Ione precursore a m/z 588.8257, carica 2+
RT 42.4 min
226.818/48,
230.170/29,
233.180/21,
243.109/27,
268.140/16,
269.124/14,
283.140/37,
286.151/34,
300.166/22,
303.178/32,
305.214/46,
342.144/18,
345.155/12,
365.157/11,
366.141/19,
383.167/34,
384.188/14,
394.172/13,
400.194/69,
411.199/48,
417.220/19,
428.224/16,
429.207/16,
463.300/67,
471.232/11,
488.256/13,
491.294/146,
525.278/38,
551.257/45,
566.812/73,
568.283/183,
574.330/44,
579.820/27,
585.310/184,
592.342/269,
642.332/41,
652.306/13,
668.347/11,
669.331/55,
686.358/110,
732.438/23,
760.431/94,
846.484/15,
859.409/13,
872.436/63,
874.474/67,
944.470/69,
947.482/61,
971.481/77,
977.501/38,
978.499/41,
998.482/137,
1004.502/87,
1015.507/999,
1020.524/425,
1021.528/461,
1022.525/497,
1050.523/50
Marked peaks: {"b2": 592.342, "y5": 585.310, "y5-NH3": 568.283, "b1": 491.294, "y6": 686.358, "b4": 760.431, "y3-NH3": 400.194, "a1": 463.300, "b5": 874.474, "y6-NH3": 669.331, "internal-PANQ": 411.199, "cleaved tag": 305.214, "b2-H2O": 574.330, "internal-PAN": 283.140, "y2-NH3": 286.151, "y2": 303.178, "parent-H2O²⁺": 579.820, "a4": 732.438, "y3": 417.220, "a5": 846.484, "internal-TPAN": 384.188, "y4": 488.256, "y4-NH3": 471.232, "y6-H2O": 668.347}
Call: [TMTpro]-WTPANQR
Confidence in the match: 99%
Molecular formula: C46[13C]7H82N14[15N]2O14
Calculated mass: 1175.6372 Da
Share of listed intensity explained: 31%
Protein: Citrate synthase (citZ, Q6MQB4)

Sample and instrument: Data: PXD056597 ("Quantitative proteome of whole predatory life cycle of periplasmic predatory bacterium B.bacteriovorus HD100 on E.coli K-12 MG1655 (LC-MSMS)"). The material is from Bdellovibrio bacteriovorus HD100. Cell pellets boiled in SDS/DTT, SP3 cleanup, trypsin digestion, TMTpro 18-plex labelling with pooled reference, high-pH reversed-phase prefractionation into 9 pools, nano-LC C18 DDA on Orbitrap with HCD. Sample details: strain: HD100 and K-12 MG1655; material: cell pellet; genotype: wild type; medium: Ca/HEPES buffer. Proteins were subjected to digestion with trypsin. The data come from Orbitrap Fusion Lumos.